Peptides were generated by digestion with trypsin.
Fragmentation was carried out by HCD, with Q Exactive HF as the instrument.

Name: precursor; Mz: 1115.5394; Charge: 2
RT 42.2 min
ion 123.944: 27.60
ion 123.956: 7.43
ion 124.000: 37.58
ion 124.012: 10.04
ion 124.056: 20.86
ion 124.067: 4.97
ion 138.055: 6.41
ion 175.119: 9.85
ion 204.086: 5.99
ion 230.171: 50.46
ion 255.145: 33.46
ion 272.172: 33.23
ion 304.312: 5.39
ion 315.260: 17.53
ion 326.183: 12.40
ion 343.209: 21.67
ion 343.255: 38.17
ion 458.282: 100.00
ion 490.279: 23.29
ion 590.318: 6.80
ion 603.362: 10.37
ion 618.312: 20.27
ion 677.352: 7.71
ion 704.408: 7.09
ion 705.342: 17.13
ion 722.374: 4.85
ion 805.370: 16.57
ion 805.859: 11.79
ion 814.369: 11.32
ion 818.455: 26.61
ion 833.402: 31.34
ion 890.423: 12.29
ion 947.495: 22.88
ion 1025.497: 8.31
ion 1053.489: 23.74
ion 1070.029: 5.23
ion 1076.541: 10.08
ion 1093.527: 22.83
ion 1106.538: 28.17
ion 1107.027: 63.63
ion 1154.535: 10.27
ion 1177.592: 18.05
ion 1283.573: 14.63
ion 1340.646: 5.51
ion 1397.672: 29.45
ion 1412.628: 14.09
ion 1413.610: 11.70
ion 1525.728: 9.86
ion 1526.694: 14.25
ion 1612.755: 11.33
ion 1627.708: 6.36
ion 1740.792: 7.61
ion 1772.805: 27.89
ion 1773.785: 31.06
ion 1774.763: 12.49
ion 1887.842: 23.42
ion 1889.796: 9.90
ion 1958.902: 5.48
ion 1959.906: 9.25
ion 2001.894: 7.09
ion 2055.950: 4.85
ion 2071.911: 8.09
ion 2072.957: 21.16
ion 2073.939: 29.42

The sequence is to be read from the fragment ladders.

In neutral form, the 2+ precursor at m/z 1115.5394 has a mass of 2229.064 Da.

Reading the y ions from the C-terminus, with water plus a proton (19.018) as the start:
y1 175.119: +156.101 = R
y2 272.172: +97.053 = P
y3 343.209: +71.037 = A
y4 490.279: +147.070 = F
y5 603.362: +113.083 = L/I
y6 704.408: +101.046 = T
y7 818.455: +114.047 = N
y8 947.495: +129.040 = E
y9 1076.541: +129.046 = E
y10 1177.592: +101.051 = T
y11 1340.646: +163.054 = Y
y12 1397.672: +57.026 = G
y13 1525.728: +128.056 = Q
y14 1612.755: +87.027 = S
y15 1772.805: +160.050 = C(+57.02)
Spacing between the final y ion and MH+: 457.27 = possibly D + L/I, or E + V, or M + P, or N + N, after taking off the terminal +229.16

b ladder, starting at 1.007 for a proton, read from the N-terminus:
b1 343.255: +342.248 = L/I with the terminal +229.16
b2 458.282: +115.027 = D
b3 618.312: +160.030 = C(+57.02)
b4 705.342: +87.030 = S
b5 833.402: +128.060 = Q
b6 890.423: +57.021 = G
b7 1053.489: +163.066 = Y
b8 1154.535: +101.046 = T
b9 1283.573: +129.038 = E
b10 1412.628: +129.055 = E
b12 1627.708: +215.080 = possibly N + T, or Q + S
b13 1740.792: +113.084 = L/I
b14 1887.842: +147.050 = F
b16 2055.950: +168.108 = possibly A + P
What is left from the last b ion to MH+ less water: 156.11 = R

The assignment is (tmt)-LDC(cam)SQGYTEENTIFAPR, and calculation gives its mass as 2229.057 Da. Caveat: nothing in these steps tells L from I.

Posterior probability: 0.99
Marked peaks: y1 at 175.12; whole tag at 230.17; y2-NH3 at 255.15; y2 at 272.17; a1 at 315.26; y3-NH3 at 326.18; y3 at 343.21; b1 at 343.26; b2 at 458.28; y4 at 490.28; a3 at 590.32; y5 at 603.36; b3 at 618.31; a4 at 677.35; y6 at 704.41; b4 at 705.34; y7 at 818.46; b5 at 833.40; b6 at 890.42; y8 at 947.50; a7 at 1025.50; b7 at 1053.49; y9 at 1076.54; precursor-H2O++ at 1106.54; precursor-NH3++ at 1107.03; b8 at 1154.54; y10 at 1177.59; b9 at 1283.57; y11 at 1340.65; y12 at 1397.67; b10 at 1412.63; y13 at 1525.73; y14 at 1612.76; b12 at 1627.71; b13 at 1740.79; y15 at 1772.81; b14 at 1887.84; b15 at 1958.90; b15 M+1 at 1959.91; b16 at 2055.95